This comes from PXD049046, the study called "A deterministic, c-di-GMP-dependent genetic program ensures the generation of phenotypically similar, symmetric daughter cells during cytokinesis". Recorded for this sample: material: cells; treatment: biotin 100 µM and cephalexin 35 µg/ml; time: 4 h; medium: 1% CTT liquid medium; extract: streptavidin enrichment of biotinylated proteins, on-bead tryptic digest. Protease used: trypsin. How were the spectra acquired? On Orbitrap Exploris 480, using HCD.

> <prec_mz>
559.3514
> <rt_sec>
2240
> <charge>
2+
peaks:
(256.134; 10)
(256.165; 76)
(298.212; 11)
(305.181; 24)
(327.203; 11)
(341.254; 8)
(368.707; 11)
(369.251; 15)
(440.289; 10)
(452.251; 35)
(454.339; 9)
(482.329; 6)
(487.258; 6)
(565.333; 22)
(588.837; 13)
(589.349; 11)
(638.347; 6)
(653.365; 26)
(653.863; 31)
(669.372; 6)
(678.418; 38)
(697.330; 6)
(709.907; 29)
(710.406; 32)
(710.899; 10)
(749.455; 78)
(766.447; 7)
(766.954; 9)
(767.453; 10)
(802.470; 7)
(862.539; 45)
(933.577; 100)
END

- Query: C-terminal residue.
  It is lysine (K).

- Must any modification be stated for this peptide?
  No.

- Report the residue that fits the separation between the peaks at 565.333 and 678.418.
  Subtraction gives 113.085, which matches the residue mass of leucine or isoleucine (L/I) (113.084).

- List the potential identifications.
  AIALALLFTGK
Confidence in the match: 0.99

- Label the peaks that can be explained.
  305.181 is y3, 452.251 is y4, 565.333 is y5, 678.418 is y6, 749.455 is y7, 862.539 is y8, 933.577 is y9, 256.165 is b3, 369.251 is b4, 440.289 is b5, 341.254 is a4, 298.212 is int(IAL)